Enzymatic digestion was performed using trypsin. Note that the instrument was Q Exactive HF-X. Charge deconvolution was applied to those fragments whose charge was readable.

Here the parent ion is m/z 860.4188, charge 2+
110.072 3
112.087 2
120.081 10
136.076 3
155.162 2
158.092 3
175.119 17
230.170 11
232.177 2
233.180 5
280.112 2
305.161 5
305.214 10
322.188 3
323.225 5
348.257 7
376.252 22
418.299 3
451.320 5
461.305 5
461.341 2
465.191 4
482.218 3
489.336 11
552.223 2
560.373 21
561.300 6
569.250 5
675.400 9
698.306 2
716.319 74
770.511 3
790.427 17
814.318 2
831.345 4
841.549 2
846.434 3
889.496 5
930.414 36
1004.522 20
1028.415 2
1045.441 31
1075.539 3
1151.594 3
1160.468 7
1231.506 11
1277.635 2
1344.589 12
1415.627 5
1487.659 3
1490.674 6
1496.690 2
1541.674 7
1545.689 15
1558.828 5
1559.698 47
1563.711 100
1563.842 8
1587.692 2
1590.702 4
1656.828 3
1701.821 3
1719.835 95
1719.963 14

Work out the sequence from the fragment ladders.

Precursor record: m/z 860.4188 | charge 2+ | neutral mass 1718.823 Da.

y ions read from the C-terminal end; the starting point is water plus a proton (19.018):
y1 175.119: +156.101 = R
y2 322.188: +147.069 = F
y3 482.218: +160.030 = C(+57.02)
y4 569.250: +87.032 = S
y5 716.319: +147.069 = F
y6 831.345: +115.026 = D
y7 930.414: +99.069 = V
y8 1045.441: +115.027 = D
y9 1160.468: +115.027 = D
y10 1231.506: +71.038 = A
y11 1344.589: +113.083 = L/I
From the end of the y ladder to the whole peptide (MH+): 375.24 = A with the terminal +304.21

Reading from the N-terminal end, the b series starts at a proton (1.007):
b1 376.252: +375.245 = A with the terminal +304.21
b2 489.336: +113.084 = L/I
b3 560.373: +71.037 = A
b4 675.400: +115.027 = D
b5 790.427: +115.027 = D
b6 889.496: +99.069 = V
b7 1004.522: +115.026 = D
b8 1151.594: +147.072 = F

The matched peptide is [TMTpro]-ALADDVDFSC[Carbamidomethyl]FR, calculated mass 1718.826 Da. Note that the steps do not separate L from I.

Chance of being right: 0.99
Peak identities: 175.119 y1, 322.188 y2, 482.218 y3, 569.250 y4, 716.319 y5, 831.345 y6, 930.414 y7, 1045.441 y8, 1160.468 y9, 1231.506 y10, 1344.589 y11, 376.252 b1, 489.336 b2, 560.373 b3, 675.400 b4, 790.427 b5, 889.496 b6, 1004.522 b7, 1151.594 b8, 158.092 y1-NH3, 305.161 y2-NH3, 465.191 y3-NH3, 552.223 y4-NH3, 698.306 y5-H2O, 814.318 y6-NH3, 1028.415 y8-NH3, 348.257 a1, 461.341 a2, 1719.835 precursor, 112.087 imm(R-NH3), 120.081 imm(F), 305.214 whole tag